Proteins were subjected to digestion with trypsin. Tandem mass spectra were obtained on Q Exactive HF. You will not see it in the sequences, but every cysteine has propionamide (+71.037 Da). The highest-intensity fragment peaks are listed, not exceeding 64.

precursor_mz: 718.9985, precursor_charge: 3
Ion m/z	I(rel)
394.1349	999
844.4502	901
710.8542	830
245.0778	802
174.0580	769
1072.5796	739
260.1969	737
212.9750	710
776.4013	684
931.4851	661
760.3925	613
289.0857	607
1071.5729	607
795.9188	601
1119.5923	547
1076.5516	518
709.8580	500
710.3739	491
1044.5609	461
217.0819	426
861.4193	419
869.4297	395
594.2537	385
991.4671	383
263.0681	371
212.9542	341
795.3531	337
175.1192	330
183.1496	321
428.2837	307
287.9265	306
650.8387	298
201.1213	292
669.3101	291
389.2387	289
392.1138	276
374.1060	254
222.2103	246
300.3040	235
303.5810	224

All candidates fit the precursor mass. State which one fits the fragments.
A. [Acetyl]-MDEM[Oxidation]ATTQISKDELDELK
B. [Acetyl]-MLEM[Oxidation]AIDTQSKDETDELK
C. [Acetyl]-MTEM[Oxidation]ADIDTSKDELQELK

Option A, [Acetyl]-MDEM[Oxidation]ATTQISKDELDELK.

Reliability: 0.99
Fragment ions: 260.1969 [y2], 389.2387 [y3], 861.4193 [y7], 1076.5516 [y9], 760.3925 [y13²⁺], 795.9188 [y14²⁺], 869.4297 [y15²⁺], 991.4671 [y17²⁺], 174.0580 [b1], 289.0857 [b2], 650.8387 [y11-NH3²⁺], 392.1138 [int(DEM[Oxidation])]